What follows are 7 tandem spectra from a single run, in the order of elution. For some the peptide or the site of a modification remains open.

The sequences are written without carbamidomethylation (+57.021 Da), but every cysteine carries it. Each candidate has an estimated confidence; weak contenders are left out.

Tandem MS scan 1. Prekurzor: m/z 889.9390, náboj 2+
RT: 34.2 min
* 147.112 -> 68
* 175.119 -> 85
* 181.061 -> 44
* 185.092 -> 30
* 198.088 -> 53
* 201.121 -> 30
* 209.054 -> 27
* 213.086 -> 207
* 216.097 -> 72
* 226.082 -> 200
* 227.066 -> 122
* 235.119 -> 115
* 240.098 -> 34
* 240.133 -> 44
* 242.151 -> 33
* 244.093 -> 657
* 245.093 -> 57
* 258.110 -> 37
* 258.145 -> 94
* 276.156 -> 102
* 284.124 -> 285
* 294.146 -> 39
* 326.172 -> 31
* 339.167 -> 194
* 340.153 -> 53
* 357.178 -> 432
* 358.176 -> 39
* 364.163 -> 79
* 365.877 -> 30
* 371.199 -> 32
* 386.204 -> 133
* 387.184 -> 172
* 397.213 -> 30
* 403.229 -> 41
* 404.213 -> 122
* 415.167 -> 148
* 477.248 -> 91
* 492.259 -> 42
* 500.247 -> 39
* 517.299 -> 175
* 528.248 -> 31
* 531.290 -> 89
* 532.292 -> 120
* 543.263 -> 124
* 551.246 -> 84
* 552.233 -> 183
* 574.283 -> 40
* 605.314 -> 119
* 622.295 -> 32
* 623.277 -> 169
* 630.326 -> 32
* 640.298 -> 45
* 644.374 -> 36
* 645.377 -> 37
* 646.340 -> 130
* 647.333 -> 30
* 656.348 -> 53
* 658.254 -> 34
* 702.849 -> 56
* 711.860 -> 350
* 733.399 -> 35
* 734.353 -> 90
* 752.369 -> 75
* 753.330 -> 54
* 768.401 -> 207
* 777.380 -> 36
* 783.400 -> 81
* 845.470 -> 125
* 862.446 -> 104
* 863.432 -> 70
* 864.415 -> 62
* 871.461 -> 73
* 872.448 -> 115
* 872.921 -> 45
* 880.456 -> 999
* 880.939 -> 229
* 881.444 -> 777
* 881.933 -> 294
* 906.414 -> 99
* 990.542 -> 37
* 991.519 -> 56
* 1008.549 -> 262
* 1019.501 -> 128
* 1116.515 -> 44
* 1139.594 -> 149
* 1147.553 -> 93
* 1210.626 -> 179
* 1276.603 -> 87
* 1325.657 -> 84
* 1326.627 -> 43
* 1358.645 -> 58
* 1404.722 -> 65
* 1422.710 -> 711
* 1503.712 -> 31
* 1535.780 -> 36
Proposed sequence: QDLPDAMKPHEIQEK, probability 0.99
Formula: C76H123N21O26S
Mass error: -1.9 ppm
Annotated peaks: 147.112 is y1; 185.092 is int PD-CO; 213.086 is int PD; 216.097 is a2; 226.082 is b2-H2O; 227.066 is b2-NH3; 235.119 is int PH; 240.098 is int QE-H2O; 242.151 is int IQ; 244.093 is b2; 258.110 is int QE; 258.145 is y2-H2O; 276.156 is y2; 284.124 is int PDA; 326.172 is int DLP; 339.167 is b3-H2O; 340.153 is b3-NH3; 357.178 is b3; 364.163 is int PHE; 386.204 is y3-H2O; 387.184 is y3-NH3; 404.213 is y3; 415.167 is int PDAM; 477.248 is int PHEI; 492.259 is int KPHE; 517.299 is y4; 543.263 is int PDAMK; 551.246 is b5-H2O; 552.233 is b5-NH3; 623.277 is b6-NH3; 640.298 is b6; 646.340 is y5; 702.849 is y12-H2O++; 711.860 is y12++; 734.353 is int PHEIQE; 752.369 is b13++; 753.330 is b7-H2O; 768.401 is y13++; 783.400 is y6; 862.446 is y7-H2O; 863.432 is y7-NH3; 880.456 is y7; 880.939 is p-H2O++; 990.542 is y8-H2O; 991.519 is y8-NH3; 1008.549 is y8; 1116.515 is b10-NH3; 1139.594 is y9; 1210.626 is y10; 1325.657 is y11; 1358.645 is b12-NH3; 1422.710 is y12; 1503.712 is b13; 1535.780 is y13

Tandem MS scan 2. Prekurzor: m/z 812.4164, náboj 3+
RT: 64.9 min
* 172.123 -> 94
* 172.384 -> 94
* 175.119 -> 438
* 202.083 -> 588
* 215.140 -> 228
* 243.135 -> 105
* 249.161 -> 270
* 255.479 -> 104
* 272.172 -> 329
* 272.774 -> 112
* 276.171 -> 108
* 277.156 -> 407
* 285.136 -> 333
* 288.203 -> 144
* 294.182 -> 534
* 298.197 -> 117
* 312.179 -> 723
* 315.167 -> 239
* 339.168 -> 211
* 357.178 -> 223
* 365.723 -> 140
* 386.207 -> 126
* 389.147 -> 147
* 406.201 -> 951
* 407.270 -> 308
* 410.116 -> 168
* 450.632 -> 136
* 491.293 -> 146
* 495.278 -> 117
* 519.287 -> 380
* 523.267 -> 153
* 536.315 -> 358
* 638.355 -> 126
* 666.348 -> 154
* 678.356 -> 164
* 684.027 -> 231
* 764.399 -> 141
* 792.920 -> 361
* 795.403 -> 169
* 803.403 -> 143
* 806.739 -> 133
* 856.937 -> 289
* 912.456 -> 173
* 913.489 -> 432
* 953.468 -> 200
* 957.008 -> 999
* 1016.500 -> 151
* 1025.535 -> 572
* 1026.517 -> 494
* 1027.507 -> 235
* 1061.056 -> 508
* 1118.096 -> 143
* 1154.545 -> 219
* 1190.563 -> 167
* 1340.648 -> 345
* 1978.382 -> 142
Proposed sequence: SNLAHSLQVAQQQAEELRQER, probability 0.90
Formula: C100H167N35O36
Mass error: -1.6 ppm
Annotated peaks: 175.119 is y1; 202.083 is b2; 315.167 is b3; 386.207 is b4; 523.267 is b5; 792.920 is y13++; 803.403 is b15++; 806.739 is p-NH3+++; 856.937 is y14++; 913.489 is y15++; 957.008 is y16++; 1025.535 is y17++; 1061.056 is y18++

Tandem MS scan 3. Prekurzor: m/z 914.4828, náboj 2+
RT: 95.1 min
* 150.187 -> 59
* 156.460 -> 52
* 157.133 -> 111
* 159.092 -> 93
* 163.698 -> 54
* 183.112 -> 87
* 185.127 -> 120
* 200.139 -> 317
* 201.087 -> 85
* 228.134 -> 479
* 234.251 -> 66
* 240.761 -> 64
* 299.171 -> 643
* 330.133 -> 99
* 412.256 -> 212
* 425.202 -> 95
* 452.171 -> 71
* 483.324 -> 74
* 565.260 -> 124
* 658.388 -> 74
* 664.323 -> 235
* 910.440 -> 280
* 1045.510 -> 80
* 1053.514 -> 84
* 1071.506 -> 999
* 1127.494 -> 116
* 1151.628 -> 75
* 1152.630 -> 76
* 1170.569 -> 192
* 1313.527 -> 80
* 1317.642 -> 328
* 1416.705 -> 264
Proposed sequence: NIAIVFVPCGHLVTCK, probability 0.90
Formula: C82H134N22O21S2
Mass error: -1.4 ppm
Annotated peaks: 157.133 is int IA-CO; 185.127 is int IA; 200.139 is a2; 228.134 is b2; 299.171 is b3; 412.256 is b4; 452.171 is int PCGH; 658.388 is b6; 664.323 is int PCGHLV; 1071.506 is y9; 1170.569 is y10; 1317.642 is y11; 1416.705 is y12

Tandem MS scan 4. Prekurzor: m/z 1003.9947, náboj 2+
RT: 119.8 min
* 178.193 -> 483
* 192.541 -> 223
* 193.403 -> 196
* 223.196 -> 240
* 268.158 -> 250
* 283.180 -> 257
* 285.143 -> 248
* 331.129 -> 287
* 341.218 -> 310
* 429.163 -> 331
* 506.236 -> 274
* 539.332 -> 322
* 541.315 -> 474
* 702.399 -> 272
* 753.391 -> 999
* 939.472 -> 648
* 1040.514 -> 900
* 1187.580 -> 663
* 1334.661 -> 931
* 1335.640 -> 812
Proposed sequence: LDETTLFFTWPDGHVTK, probability 0.90
Formula: C94H135N21O28
Mass error: -1.8 ppm
Annotated peaks: 506.236 is int PDGHV; 541.315 is y5; 753.391 is y7; 939.472 is y8; 1040.514 is y9; 1187.580 is y10; 1334.661 is y11

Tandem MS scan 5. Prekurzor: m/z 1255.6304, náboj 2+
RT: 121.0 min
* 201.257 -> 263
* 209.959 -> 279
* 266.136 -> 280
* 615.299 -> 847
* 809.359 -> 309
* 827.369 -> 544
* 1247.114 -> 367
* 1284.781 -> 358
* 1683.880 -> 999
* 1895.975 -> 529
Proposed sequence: EKLEDPDPGVQSAAVNVICELAR, probability 0.60
Annotated peaks: 615.299 is b5; 809.359 is b7-H2O; 827.369 is b7; 1247.114 is p-NH3++; 1683.880 is y16; 1895.975 is y18

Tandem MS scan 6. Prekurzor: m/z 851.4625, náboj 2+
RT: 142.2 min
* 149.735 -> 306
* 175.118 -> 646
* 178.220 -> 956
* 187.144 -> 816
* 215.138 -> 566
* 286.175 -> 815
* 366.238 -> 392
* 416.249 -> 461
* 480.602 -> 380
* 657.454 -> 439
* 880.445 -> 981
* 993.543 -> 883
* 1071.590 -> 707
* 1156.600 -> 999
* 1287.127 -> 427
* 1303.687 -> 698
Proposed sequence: TIALFYLGSFDSIVR, probability 0.99
Formula: C81H124N18O22
Mass error: -1.9 ppm
Annotated peaks: 175.118 is y1; 187.144 is a2; 215.138 is b2; 286.175 is b3; 880.445 is y8; 993.543 is y9; 1156.600 is y10

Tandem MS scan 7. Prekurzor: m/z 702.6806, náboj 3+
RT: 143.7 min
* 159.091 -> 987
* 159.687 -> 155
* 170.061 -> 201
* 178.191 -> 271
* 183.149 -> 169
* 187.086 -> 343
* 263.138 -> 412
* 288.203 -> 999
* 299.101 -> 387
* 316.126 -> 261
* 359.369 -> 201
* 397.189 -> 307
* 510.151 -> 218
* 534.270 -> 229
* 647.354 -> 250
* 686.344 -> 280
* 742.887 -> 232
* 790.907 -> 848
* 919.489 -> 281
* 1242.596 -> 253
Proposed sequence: (pyro)-QVWEPLQDTEHLIMDLR, probability 0.90
Formula: C94H144N24O29S
Mass error: -2.5 ppm
Annotated peaks: 159.091 is imm W; 288.203 is y2; 316.126 is int WE; 397.189 is b3; 534.270 is y4; 647.354 is y5; 790.907 is y13++

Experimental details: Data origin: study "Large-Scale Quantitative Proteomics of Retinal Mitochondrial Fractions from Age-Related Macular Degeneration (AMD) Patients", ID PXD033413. The sample analysed here came from Homo sapiens. Sample details: material: retinal pigment epithelium, organelle-enriched fraction; clinical group: no AMD (Minnesota Grading System stage 1). The protease used was trypsin. Which instrument? Orbitrap Fusion Lumos.